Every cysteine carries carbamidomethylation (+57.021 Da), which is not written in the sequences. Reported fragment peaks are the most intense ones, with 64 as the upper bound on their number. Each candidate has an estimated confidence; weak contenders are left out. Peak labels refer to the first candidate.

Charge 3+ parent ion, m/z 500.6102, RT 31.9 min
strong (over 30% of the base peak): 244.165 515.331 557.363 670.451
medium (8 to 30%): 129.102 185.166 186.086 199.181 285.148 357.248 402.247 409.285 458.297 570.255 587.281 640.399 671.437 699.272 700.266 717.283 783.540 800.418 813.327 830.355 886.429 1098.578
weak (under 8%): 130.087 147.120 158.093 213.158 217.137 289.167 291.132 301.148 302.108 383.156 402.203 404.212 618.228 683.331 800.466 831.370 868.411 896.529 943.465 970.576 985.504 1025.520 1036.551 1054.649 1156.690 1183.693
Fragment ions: 158.093 (y1-NH3), 289.167 (y3), 402.203 (b5), 402.247 (y4), 515.331 (y5), 570.255 (b7-NH3), 587.281 (b7), 683.331 (b8-NH3), 800.466 (y8), 868.411 (b10-H2O), 886.429 (b10), 896.529 (y9-NH3), 970.576 (y10), 985.504 (b11), 1098.578 (b12)
Call: TTAAGQGLEGVLLGGR
ID confidence: secure, 99%
Alternative assignments: nothing close
PTMs: none | Chemical formula: C63H110N20O22 | Share of listed intensity explained: 24% | Bond coverage: 8 of 15 | Measured neutral mass: 1498.809 Da

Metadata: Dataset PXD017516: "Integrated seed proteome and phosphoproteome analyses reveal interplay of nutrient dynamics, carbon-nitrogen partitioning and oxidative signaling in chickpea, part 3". Sample origin: Cicer arietinum. The peptides result from digestion with trypsin. Acquisition was done on TripleTOF 6600.